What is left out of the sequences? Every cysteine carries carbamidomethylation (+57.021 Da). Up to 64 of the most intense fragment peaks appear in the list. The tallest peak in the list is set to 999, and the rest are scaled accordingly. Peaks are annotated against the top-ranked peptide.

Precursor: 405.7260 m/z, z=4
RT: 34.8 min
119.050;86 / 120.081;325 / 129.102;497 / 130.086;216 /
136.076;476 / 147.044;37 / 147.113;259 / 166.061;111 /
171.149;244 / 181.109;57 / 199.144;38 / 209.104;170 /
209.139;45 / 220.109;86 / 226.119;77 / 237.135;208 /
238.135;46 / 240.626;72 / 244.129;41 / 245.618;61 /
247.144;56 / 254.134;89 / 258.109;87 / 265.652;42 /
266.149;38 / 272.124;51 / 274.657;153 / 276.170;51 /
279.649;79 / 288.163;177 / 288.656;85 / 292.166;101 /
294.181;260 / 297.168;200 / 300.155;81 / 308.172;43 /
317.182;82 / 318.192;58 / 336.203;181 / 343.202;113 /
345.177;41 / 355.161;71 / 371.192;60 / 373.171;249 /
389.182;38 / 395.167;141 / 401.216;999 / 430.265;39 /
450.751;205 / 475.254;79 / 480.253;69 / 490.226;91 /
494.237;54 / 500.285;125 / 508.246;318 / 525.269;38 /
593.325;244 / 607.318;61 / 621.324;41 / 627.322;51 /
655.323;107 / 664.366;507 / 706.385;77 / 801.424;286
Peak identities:
147.113: y1
294.181: y2
593.325: y5
297.168: y5^2
664.366: y6
801.424: y7
401.216: y7^2
450.751: y8^2
500.285: y9^2
292.166: b2
508.246: b4
621.324: b5
607.318: b11^2
129.102: y1-H2O
130.086: y1-NH3
276.170: y2-H2O
288.163: y5-H2O^2
288.656: y5-NH3^2
389.182: b3-H2O
490.226: b4-H2O
245.618: b4-H2O^2
171.149: internal VV-CO
181.109: internal HA-CO
199.144: internal VV
209.104: internal HA
209.139: internal VH-CO
237.135: internal VH
244.129: internal KD
258.109: internal AGE
300.155: internal GEL
308.172: internal VHA
336.203: internal VVH
345.177: internal KDT
371.192: internal AGEL
395.167: internal HAGE
120.081: F immonium
136.076: Y immonium
Peptide call: YKDTIVVHAGELFK
Assignment confidence: high, 99%
Other contenders: none
Precursor error: +1.8 ppm | Share of listed intensity explained: 77% | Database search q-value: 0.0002 | Measured neutral mass: 1618.875 Da

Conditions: Derived from Sus scrofa domesticus. Sample conditions: material: decellularized heart extracellular matrix hydrogel. Proteins were subjected to digestion with trypsin. Recorded with HCD fragmentation (instrument: Q Exactive HF).